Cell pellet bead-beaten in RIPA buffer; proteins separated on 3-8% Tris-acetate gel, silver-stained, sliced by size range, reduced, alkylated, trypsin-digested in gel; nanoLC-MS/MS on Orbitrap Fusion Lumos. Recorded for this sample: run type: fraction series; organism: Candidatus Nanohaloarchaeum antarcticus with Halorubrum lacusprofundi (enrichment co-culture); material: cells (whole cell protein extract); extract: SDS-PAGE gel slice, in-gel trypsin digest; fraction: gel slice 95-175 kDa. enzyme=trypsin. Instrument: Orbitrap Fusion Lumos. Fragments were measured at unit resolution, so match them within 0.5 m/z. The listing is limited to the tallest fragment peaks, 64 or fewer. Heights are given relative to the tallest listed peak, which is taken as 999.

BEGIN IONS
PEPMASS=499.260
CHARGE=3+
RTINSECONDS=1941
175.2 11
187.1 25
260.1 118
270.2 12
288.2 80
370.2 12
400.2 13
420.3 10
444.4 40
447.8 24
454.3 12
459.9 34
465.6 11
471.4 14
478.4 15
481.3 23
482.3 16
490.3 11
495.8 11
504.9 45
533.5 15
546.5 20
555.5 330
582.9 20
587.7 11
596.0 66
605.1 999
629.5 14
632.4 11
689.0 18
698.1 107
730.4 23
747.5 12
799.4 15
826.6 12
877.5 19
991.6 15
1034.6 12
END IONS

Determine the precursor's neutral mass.
Neutral mass = 3 × (m/z − 1.00728) = 1494.758 Da.

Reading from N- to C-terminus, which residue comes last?
Arginine (R)

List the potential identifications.
TWVTNFTSDRLR
Confidence: 0.99

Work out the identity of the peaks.
444.4 = y3; 447.8 = y7++; 504.9 = y8++; 555.5 = y9++; 698.1 = y11++; 730.4 = y6-NH3; 260.1 = a2; 288.2 = y2 or b2; 605.1 = y10++ or b10++

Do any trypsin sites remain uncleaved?
1; cleavage was missed after R10.